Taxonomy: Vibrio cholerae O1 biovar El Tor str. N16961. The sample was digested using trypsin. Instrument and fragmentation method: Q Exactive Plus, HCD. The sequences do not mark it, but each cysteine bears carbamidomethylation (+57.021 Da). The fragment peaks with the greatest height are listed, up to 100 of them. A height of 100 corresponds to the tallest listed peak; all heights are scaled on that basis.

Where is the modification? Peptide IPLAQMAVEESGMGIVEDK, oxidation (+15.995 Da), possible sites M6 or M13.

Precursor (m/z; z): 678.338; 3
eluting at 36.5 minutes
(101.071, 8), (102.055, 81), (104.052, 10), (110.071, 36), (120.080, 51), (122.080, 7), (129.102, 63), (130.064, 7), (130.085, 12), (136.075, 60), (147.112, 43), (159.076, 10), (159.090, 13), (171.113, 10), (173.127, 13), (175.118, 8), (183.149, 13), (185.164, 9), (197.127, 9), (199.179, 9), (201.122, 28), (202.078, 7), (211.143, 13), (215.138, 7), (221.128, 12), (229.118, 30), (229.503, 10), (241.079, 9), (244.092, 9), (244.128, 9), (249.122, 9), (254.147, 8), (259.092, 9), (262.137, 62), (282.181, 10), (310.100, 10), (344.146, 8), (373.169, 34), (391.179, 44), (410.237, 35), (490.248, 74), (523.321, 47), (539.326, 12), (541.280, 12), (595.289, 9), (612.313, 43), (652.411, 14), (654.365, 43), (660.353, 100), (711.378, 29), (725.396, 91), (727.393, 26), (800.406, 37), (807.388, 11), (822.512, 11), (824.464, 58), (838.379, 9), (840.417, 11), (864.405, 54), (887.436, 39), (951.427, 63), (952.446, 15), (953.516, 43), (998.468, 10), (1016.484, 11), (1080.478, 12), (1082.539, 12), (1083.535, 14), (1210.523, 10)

IPLAQMAVEESGM(+15.99)GIVEDK, modified at M13. Putting the modification on M13 matches b7 at 725.396, b8 at 824.464 and y9 at 951.427; putting it on M6 does not.

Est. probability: 99%
Marked peaks: 101.071 = imm(Q), 102.055 = imm(E), 104.052 = imm(M), 129.102 = y1-H2O, 130.085 = y1-NH3, 147.112 = y1, 171.113 = internal-AV, 183.149 = a2, 201.122 = internal-VE-CO, 211.143 = b2, 229.118 = internal-VE, 241.079 = internal-EE-H2O, 244.128 = y2-H2O, 259.092 = internal-EE, 262.137 = y2, 282.181 = internal-PLA, 344.146 = internal-VED, 373.169 = y3-H2O, 391.179 = y3, 410.237 = internal-PLAQ, 490.248 = y4, 523.321 = b5, 541.280 = internal-PLAQM, 612.313 = internal-PLAQMA, 654.365 = b6, 660.353 = y6, 725.396 = b7, 800.406 = y8-CH4SO, 807.388 = y7, 824.464 = b8, 864.405 = y8, 887.436 = y9-CH4SO, 951.427 = y9, 953.516 = b9, 1016.484 = y10-CH4SO, 1080.478 = y10, 1082.539 = b10, 1083.535 = b10 13C